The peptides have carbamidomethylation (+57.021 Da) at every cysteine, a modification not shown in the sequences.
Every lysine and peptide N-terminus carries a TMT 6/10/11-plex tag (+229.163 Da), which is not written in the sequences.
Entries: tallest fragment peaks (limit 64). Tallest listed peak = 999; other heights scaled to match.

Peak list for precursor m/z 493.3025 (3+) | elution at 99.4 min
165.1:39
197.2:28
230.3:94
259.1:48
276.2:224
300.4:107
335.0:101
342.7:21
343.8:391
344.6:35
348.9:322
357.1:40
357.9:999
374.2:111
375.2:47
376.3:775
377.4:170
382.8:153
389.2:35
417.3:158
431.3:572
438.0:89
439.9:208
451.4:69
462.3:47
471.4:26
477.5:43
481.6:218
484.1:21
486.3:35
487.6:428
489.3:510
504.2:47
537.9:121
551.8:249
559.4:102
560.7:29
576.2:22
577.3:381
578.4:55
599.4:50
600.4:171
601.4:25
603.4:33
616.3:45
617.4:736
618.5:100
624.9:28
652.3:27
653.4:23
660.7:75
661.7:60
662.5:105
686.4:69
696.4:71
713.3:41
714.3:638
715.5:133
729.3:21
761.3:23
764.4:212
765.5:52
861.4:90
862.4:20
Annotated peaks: b4-H2O^2+ = 348.9; b4^2+ = 357.9; y1 = 376.3; y1 isotope = 377.4; y4^2+ = 382.8; b5^2+ = 431.3; y5^2+ = 451.4; a2 = 462.3; parent-H2O^3+ = 487.6; y2 = 489.3; b7^2+ or y7^2+ = 551.8; b3-H2O = 559.4; b3 = 577.3; b3 isotope = 578.4; y3-H2O = 599.4; y3-NH3 = 600.4; y3-NH3 isotope = 601.4; y3 = 617.4; y3 isotope = 618.5; b4-H2O = 696.4; b4 = 714.3; b4 isotope = 715.5; y4 = 764.4; y4 isotope = 765.5; b5 = 861.4; b5 isotope = 862.4
ID: FLSHFQIK
Estimated confidence: very high, 99%
Mods: only the fixed ones; Elemental formula: C66[13C]8H114N14[15N]2O15; Backbone bonds with an ion: 5 of 7; Species: Paratrimastix pyriformis; Order not fixed by the main ion series: F1-S3

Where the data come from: Taxonomy: Paratrimastix pyriformis. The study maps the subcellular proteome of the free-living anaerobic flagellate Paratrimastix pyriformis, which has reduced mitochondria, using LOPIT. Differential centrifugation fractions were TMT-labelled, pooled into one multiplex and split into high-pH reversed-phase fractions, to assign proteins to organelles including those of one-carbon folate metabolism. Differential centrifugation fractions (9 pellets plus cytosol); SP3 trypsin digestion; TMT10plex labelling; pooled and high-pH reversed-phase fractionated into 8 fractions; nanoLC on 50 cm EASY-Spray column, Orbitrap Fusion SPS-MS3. Sample conditions: material: cells; tmt channels: differential centrifugation subcellular fractions (LOPIT). Digestion was done with trypsin. Peptides were fragmented with CID and the spectra were recorded on Orbitrap Fusion. Low-resolution MS/MS; allow 0.5 m/z on fragment masses.